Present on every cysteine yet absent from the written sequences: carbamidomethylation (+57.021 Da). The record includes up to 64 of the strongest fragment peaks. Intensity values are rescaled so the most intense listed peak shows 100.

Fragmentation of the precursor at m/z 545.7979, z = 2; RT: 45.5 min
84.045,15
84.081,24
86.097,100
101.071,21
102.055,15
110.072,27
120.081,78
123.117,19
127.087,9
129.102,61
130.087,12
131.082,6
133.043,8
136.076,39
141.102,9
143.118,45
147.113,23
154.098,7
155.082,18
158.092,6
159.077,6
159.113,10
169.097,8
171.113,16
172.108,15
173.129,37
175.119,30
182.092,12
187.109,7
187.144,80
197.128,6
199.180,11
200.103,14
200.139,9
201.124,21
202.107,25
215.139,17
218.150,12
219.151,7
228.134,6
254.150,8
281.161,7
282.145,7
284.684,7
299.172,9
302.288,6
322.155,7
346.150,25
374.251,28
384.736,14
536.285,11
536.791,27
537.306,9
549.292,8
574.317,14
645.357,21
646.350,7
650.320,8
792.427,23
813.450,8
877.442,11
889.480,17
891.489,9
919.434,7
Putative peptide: QAVFADQLAK
Confidence: high, 99%
Runners-up: none in contention
PTMs: none | Molecular formula: C49H79N13O15 | Calculated monoisotopic mass: 1089.5819 Da | Precursor mass error: -0.6 ppm | Share of listed intensity explained: 45% | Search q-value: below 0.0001 | Observed mass: 1089.581 Da | Order not shown by the fragments: Q1-A2, D6-L8
Peaks accounted for: 147.113 y(1), 218.150 y(2), 574.317 y(5), 645.357 y(6), 792.427 y(7), 891.489 y(8), 200.103 b(2), 299.172 b(3), 129.102 y(1)-H2O, 130.087 y(1)-NH3, 200.139 y(2)-H2O, 201.124 y(2)-NH3, 182.092 b(2)-H2O, 281.161 b(3)-H2O, 282.145 b(3)-NH3, 101.071 a(1), 172.108 a(2), 536.791 precursor-H2O++, 84.045 Q-NH3 immonium, 84.081 K-NH3 immonium, 86.097 L/I immonium, 120.081 F immonium

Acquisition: Organism(s): Ectocarpus siliculosus. The sample: strain: Ec32; material: histones from isolated nuclei; extract: acid-extracted histones, SDS-PAGE gel band, protease digest. Protease: trypsin. Data were collected with HCD fragmentation on Q Exactive HF-X.